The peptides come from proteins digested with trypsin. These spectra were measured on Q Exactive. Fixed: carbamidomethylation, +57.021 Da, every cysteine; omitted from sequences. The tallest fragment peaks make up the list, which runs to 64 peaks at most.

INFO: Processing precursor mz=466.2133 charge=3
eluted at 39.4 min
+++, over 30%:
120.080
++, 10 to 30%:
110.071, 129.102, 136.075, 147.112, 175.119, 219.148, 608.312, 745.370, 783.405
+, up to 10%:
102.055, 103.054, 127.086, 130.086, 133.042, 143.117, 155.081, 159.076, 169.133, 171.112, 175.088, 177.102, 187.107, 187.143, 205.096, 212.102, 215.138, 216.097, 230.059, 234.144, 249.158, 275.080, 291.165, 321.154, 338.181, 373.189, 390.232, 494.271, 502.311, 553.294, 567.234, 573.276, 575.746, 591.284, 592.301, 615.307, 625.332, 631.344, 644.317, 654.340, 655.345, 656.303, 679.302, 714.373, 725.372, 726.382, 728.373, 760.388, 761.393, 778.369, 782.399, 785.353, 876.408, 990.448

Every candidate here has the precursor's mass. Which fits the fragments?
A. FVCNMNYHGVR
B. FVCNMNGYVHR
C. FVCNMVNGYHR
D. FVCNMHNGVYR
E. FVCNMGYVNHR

Candidate D. Matches among the b and y ions: 7 for A, 7 for B, 6 for C, 9 for D and 6 for E.

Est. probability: 99%
Explained peaks: 120.080 = Imm-F, 136.075 = Imm-Y, 608.312 = y5, 219.148 = a2, 175.119 = y1, 110.071 = Imm-H, 745.370 = y6, 275.080 = int(CN), 494.271 = y4, 133.042 = Imm-C(cam), 575.746 = y9++, 990.448 = y8, 567.234 = y9-NH3++, 321.154 = y2-NH3, 876.408 = y7, 591.284 = y5-NH3, 338.181 = y2, 373.189 = y6++